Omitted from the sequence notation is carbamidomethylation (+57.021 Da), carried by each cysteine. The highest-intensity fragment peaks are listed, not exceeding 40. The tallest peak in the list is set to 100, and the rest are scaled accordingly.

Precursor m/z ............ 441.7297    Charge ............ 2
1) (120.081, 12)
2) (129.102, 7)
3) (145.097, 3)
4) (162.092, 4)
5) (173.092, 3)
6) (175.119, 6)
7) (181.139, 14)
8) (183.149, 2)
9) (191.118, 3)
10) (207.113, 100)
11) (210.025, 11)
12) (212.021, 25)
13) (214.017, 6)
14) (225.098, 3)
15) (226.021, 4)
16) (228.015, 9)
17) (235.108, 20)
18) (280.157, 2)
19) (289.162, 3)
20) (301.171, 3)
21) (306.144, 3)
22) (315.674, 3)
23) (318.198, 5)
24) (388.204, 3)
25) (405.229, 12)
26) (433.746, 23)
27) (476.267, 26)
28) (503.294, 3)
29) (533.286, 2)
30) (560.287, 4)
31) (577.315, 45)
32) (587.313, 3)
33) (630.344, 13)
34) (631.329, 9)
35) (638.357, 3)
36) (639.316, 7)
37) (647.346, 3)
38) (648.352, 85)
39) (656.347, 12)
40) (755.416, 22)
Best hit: SFATASHR[+6.0201] (99%)
Modified residues: a heavy SILAC label on R8
Theoretical neutral mass: 881.4451 Da
Mass error: -0.3 ppm
Matched intensity: 70%
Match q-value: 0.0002
Neutral mass: 881.445 Da
Order not fixed by the main ion series: S1-F2
Matched peaks: 120.081 [imm F] | 145.097 [int(AT-CO)] | 173.092 [int(AT)] | 181.139 [y1] | 207.113 [a2] | 225.098 [int(SH)] | 235.108 [b2] | 280.157 [y5-H2O^2] | 289.162 [y5^2] | 301.171 [y2-NH3] | 306.144 [b3] | 315.674 [y6-H2O^2] | 318.198 [y2] | 388.204 [y3-NH3] | 405.229 [y3] | 476.267 [y4] | 560.287 [y5-NH3] | 577.315 [y5] | 630.344 [y6-H2O] | 631.329 [y6-NH3] | 648.352 [y6]

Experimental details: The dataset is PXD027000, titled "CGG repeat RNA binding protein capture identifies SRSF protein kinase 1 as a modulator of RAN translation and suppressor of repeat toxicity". The analysed material came from Homo sapiens. The study captures proteins bound to CGG repeat RNA inside cells to find regulators of repeat-associated non-AUG (RAN) translation in FXTAS. HEK293T cells were SILAC-labelled, with light cells expressing a PP7-tagged AUG-nLuc control RNA, medium cells a CGG100 repeat RNA and heavy cells a GGGGCC70 repeat RNA. Tagged RNAs were pulled down via FLAG-tagged PP7 coat protein under basal conditions or after thapsigargin-induced stress, in two independent experiments. Triplex SILAC HEK293T, PP7-tagged RNA baits captured with PCP-3xFLAG on M2 FLAG beads; on-bead DTT reduction and trypsin digestion; 50 cm PepMap C18 nano-LC, 180 min gradient; Orbitrap Fusion. Recorded for this sample: strain: HEK293T; material: cells; extract: FLAG pull-down of PP7-tagged RNA. Enzymatic digestion was performed using trypsin. Spectra were acquired by HCD fragmentation; the instrument was Orbitrap Fusion.